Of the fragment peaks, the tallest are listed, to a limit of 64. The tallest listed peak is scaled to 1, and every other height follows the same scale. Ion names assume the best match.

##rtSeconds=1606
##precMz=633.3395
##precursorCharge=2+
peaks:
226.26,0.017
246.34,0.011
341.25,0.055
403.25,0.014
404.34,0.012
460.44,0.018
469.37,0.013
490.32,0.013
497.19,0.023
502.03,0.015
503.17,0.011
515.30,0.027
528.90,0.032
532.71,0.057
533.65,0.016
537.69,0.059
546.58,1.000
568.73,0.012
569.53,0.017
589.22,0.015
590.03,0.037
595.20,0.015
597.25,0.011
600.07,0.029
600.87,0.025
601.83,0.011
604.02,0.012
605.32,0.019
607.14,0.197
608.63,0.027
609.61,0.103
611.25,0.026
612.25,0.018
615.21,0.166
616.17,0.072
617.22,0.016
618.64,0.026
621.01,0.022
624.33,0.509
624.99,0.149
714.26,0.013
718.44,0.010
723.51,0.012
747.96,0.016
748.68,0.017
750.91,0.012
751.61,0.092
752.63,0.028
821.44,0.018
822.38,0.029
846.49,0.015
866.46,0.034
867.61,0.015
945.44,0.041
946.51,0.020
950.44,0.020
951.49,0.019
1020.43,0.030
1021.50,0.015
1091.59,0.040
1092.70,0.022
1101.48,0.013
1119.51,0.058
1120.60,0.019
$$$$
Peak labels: y3-H2O at 341.25; b5-H2O at 497.19; b5 at 515.30; y9++ at 546.58; y10++ at 590.03; a6 at 615.21; p-H2O++ at 624.33; y6 at 751.61; y6 M+1 at 752.63; y7 at 866.46; y7 M+1 at 867.61; b9 at 1020.43; b9 M+1 at 1021.50; b10 at 1119.51; b10 M+1 at 1120.60
Assignment: SSPQDKYTLVK [99%]
Mods: none | Monoisotopic mass: 1264.6663 Da | Precursor error: -1.5 ppm | Intensity explained: 60% | Cleavages seen: 6 of 10 | Neutral mass: 1264.664 Da

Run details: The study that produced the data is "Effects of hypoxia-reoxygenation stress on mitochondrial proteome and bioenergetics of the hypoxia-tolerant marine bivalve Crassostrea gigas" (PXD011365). organism=Magallana gigas. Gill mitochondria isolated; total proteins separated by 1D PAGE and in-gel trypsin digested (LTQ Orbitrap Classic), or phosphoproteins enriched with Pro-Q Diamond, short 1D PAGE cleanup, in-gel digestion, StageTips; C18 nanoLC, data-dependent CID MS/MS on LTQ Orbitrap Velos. Sample details: material: gill mitochondria. Digested with trypsin. Fragmentation mode: CID. Low-resolution MS/MS; allow 0.5 m/z on fragment masses.